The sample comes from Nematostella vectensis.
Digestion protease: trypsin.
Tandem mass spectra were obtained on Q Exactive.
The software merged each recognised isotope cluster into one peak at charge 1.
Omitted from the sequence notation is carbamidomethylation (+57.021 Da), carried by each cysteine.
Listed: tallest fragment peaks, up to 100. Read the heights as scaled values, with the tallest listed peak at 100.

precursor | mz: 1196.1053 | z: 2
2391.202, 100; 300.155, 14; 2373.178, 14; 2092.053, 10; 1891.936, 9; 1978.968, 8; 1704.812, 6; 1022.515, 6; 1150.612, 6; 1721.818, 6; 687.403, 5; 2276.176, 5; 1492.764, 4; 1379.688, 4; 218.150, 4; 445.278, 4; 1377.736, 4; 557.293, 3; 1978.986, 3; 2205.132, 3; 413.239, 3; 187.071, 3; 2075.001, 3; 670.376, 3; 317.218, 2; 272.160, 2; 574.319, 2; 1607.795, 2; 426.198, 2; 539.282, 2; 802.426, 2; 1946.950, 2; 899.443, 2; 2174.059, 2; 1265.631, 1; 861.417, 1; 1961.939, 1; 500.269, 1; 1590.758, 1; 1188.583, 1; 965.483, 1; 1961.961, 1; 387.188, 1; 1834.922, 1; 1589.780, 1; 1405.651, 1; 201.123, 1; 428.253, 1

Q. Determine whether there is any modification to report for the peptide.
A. None.

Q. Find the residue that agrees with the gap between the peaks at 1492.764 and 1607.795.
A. Between the peaks lies a gap of 115.031, matching aspartate (D), for which the residue mass is 115.027.

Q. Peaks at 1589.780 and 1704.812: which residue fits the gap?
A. Observed difference: 115.032. Matching residue: aspartate (D). Residue mass: 115.027.

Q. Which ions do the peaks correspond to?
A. 2391.202: precursor, 300.155: b3, 2092.053: y19, 1891.936: y17, 1978.968: y18, 1704.812: b16, 1022.515: y9, 1150.612: y10, 1721.818: y15, 687.403: y6, 2276.176: y21, 1492.764: y13, 1379.688: y12, 218.150: y2, 445.278: y4, 557.293: b6, 2205.132: y20, 413.239: b4, 187.071: b2, 2075.001: b19, 670.376: b7, 317.218: y3, 272.160: a3, 574.319: y5, 1607.795: y14, 539.282: b6-18, 802.426: y7, 1946.950: b18, 899.443: b9, 2174.059: b20, 1265.631: y11, 861.417: y15^2, 1961.939: y18-17, 500.269: b5, 1590.758: y14-17, 1834.922: y16, 1589.780: b15, 201.123: y2-17, 428.253: y4-17

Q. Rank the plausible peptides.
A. DAIISGLNDLNDKGYDLEQVAK
Reliability: very strong, 99%
Other possibilities: nothing close